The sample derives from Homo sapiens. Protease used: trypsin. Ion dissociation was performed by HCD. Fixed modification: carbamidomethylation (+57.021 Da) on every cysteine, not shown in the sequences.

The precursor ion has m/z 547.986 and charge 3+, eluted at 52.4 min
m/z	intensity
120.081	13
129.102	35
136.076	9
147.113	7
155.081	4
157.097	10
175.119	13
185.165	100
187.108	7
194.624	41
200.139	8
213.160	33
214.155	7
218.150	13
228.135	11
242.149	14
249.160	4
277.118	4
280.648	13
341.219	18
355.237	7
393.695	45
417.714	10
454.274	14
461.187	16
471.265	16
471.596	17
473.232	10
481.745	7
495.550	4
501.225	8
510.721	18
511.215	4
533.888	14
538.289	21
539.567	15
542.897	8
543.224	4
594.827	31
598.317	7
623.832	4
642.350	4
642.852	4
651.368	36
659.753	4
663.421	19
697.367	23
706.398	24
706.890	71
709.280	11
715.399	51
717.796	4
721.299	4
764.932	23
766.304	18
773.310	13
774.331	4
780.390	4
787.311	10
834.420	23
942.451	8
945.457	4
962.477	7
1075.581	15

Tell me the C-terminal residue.
Lysine, K.

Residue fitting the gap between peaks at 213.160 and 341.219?
A gap of 128.059 fits glutamine (Q), residue mass 128.059.

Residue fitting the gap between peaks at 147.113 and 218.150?
The difference is 71.037, which corresponds to alanine (A), residue mass 71.037.

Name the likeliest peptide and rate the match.
IVQLLLQHGADVHAK
ID confidence: 0.99
Other possibilities: none

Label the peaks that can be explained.
  185.165 a2
  706.890 y13-NH3++
  715.399 y13++
  651.368 y12++
  129.102 y1-H2O
  213.160 b2
  594.827 y11++
  706.398 y13-H2O++
  764.932 y14++
  834.420 y8
  697.367 y7
  538.289 y10++
  341.219 b3
  454.274 y4
  242.149 QL internal
  218.150 y2
  228.135 VQ internal
  417.714 y8++
  473.232 y9-NH3++
  200.139 y2-H2O
  214.155 QL-CO internal
  147.113 y1
  481.745 y9++
  355.237 QLL internal
  962.477 y9
  642.852 y12-NH3++
  945.457 y9-NH3

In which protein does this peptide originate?
Poly [ADP-ribose] polymerase tankyrase-1 (TNKS, O95271), residues 384 to 398; it is shared, with other genes numbering 1.

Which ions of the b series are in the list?
b2 and b3.